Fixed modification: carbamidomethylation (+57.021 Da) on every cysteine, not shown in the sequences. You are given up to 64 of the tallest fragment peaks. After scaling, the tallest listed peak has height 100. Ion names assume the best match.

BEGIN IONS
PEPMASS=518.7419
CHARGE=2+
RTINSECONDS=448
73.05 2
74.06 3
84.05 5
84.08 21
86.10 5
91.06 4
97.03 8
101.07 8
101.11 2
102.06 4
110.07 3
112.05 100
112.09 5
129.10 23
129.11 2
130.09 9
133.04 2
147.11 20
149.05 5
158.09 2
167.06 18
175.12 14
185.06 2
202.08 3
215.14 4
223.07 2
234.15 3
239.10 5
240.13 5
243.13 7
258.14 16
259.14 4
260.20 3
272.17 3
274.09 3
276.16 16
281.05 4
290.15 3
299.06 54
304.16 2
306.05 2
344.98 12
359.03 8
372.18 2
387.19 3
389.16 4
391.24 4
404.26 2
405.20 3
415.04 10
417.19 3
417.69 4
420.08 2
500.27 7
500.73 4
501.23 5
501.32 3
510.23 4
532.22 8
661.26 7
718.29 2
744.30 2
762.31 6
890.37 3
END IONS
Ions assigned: 74.06 (imm. T) | 84.05 (imm. E-H2O) | 84.08 (imm. K-NH3) | 101.07 (imm. Q) | 101.11 (imm. K) | 102.06 (imm. E) | 112.09 (imm. R-NH3) | 129.10 (y1-H2O) | 129.11 (a1) | 130.09 (y1-NH3) | 147.11 (y1) | 258.14 (y2-NH3) | 417.19 (b3) | 510.23 (precursor-NH3²⁺) | 532.22 (b4) | 661.26 (b5) | 744.30 (b6-H2O) | 762.31 (b6) | 890.37 (b7)
Match: RMEDETQK
Assignment confidence: very high
Not ruled out: none in contention
Modifications: none
Molecular formula: C40H69N13O17S
Precursor error: +3.6 ppm
Share of listed intensity explained: 30%
Bonds covered: 5 of 7
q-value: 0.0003
Species: Homo sapiens
Neutral mass: 1035.469 Da

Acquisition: The sample was sourced from Homo sapiens. The sample: treatment: vehicle (DMSO); time: 7 h; method: label-free. enzyme=trypsin. Note that fragmentation was by HCD.